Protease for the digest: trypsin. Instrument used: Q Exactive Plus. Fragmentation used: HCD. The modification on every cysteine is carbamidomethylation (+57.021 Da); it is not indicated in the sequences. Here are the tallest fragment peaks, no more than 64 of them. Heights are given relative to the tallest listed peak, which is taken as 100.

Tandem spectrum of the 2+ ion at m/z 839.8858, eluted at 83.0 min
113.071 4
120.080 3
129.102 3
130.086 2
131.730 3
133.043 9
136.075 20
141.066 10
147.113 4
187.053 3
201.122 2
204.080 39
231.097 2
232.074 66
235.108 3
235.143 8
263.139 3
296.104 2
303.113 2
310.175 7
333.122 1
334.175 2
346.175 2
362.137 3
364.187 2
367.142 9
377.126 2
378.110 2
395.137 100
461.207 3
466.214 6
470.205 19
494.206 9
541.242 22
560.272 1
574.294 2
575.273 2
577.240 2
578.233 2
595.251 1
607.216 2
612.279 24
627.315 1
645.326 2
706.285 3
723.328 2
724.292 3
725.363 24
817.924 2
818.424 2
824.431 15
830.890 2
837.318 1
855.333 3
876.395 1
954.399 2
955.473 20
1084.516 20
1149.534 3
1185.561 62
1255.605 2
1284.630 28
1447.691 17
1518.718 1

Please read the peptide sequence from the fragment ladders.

Precursor (2+) at m/z 839.8858: neutral mass 1677.757 Da.

Take water plus a proton (19.018) as the start and read the y series from the C-terminus:
y1 147.113: +128.095 = K
y2 310.175: +163.062 = Y
y3 470.205: +160.030 = C(+57.02)
y4 541.242: +71.037 = A
y5 612.279: +71.037 = A
y6 725.363: +113.084 = L/I
y7 824.431: +99.068 = V
y8 955.473: +131.042 = M
y9 1084.516: +129.043 = E
y10 1185.561: +101.045 = T
y11 1284.630: +99.069 = V
y12 1447.691: +163.061 = Y
y13 1518.718: +71.027 = A
From the last y ion to the intact peptide (MH+): 160.05 = C(+57.02)

Here is the b series, read from the N-terminus and starting from a proton (1.007):
b2 232.074: +231.067 = possibly A + C(+57.02) (order not shown)
b3 395.137: +163.063 = Y
b4 494.206: +99.069 = V
b5 595.251: +101.045 = T
b6 724.292: +129.041 = E
b7 855.333: +131.041 = M
b8 954.399: +99.066 = V

The match is the peptide CAYVTEMVLAACYK. Its calculated mass is 1677.756 Da. These steps cannot tell L from I.

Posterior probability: 0.99
Marked peaks: 129.102 is y1-H2O | 130.086 is y1-NH3 | 133.043 is a1 | 136.075 is Y immonium | 147.113 is y1 | 201.122 is internal-VT | 204.080 is a2 | 231.097 is internal-TE | 232.074 is b2 | 235.108 is internal-AY | 235.143 is internal-YV-CO | 263.139 is internal-YV | 303.113 is internal-AAC | 310.175 is y2 | 334.175 is internal-AYV | 346.175 is internal-YVT-H2O | 362.137 is internal-TEM | 364.187 is internal-YVT | 367.142 is a3 | 377.126 is b3-H2O | 395.137 is b3 | 461.207 is internal-VTEM | 466.214 is a4 | 470.205 is y3 | 494.206 is b4 | 541.242 is y4 | 577.240 is b5-H2O | 595.251 is b5 | 612.279 is y5 | 706.285 is b6-H2O | 724.292 is b6 | 725.363 is y6 | 824.431 is y7 | 837.318 is b7-H2O | 855.333 is b7 | 954.399 is b8 | 955.473 is y8 | 1084.516 is y9 | 1185.561 is y10 | 1284.630 is y11 | 1447.691 is y12 | 1518.718 is y13